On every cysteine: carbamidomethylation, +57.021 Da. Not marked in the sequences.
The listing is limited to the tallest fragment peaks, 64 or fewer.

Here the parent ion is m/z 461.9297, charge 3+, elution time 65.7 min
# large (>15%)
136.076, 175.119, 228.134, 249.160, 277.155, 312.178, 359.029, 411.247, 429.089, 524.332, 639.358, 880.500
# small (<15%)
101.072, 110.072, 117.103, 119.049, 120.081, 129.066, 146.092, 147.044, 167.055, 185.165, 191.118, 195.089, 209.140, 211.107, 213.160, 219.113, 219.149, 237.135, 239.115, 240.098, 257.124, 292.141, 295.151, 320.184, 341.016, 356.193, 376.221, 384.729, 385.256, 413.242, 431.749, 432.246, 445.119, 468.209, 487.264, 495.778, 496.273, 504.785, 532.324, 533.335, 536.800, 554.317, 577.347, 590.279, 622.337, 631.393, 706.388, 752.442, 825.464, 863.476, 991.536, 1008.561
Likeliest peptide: YLVQQLDLVHR
Confidence: 0.85
Other candidates: YLVQQLDIVHR, 0.15
The I/L forms fit the peaks equally well.
Monoisotopic mass: 1382.7670 Da
Precursor mass error: +0.2 ppm
Share of listed intensity explained: 68%
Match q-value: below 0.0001
Protein: Transcriptional regulator, GntR family (Pden_3944, A1B916)
Location: 135-145
Organism: Paracoccus denitrificans
Order not shown by the fragments: Y1-L2
Peak labels (first sequence): [(101.07, "imm Q"), (110.07, "imm H"), (136.08, "imm Y"), (175.12, "y1"), (185.17, "LV-28 internal"), (209.14, "VH-28 internal"), (213.16, "LV internal"), (228.13, "VQ internal"), (237.14, "VH internal"), (249.16, "a2"), (257.12, "QQ internal"), (277.16, "b2"), (295.15, "y2-17"), (312.18, "y2"), (320.18, "y5(2+)"), (356.19, "VQQ internal"), (376.22, "b3"), (411.25, "y3"), (431.75, "y7-18(2+)"), (432.25, "y7-17(2+)"), (495.78, "y8-18(2+)"), (496.27, "y8-17(2+)"), (504.79, "y8(2+)"), (524.33, "y4"), (554.32, "y9(2+)"), (622.34, "y5-17"), (639.36, "y5"), (752.44, "y6"), (863.48, "y7-17"), (880.50, "y7"), (991.54, "y8-17"), (1008.56, "y8")]

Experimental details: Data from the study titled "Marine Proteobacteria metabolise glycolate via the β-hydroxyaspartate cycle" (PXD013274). Source species: Paracoccus denitrificans PD1222. The sample: strain: PD1222; material: cells; time: mid-exponential phase; extract: SDS lysate, tryptic peptides (SP3). Protease for the digest: trypsin. Instrument for these spectra: Q Exactive.